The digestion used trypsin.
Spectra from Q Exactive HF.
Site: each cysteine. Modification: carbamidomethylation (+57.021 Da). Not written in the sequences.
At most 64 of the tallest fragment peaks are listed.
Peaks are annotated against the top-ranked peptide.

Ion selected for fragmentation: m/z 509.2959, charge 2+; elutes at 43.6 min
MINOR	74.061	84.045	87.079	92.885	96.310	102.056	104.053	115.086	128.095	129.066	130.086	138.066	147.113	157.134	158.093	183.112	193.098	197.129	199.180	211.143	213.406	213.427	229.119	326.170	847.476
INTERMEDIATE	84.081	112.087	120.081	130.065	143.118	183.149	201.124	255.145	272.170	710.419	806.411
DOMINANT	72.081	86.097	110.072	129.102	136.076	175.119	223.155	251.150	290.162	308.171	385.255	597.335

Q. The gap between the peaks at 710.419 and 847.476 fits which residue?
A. The residue matching the gap of 137.057 is histidine (H), residue mass 137.059.

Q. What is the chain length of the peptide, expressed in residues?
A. Length: 9 residues.

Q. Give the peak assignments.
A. 175.119 -> y1 +R, 272.170 -> y2 +P, 385.255 -> y3 +L, 597.335 -> y5 +PD, 710.419 -> y6 +I, 847.476 -> y7 +H, 308.171 -> b3 +AVH, 158.093 -> y1-17, 255.145 -> y2-17, 290.162 -> b3-18, 143.118 -> a2, 183.149 -> internal-IP-28, 201.124 -> internal-DL-28, 211.143 -> internal-IP, 223.155 -> internal-HI-28, 229.119 -> internal-DL, 251.150 -> internal-HI, 326.170 -> internal-IPD, 72.081 -> immonium V, 86.097 -> immonium L/I, 110.072 -> immonium H, 112.087 -> immonium R-17

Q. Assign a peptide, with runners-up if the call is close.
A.
  AVHIPDLPR 0.99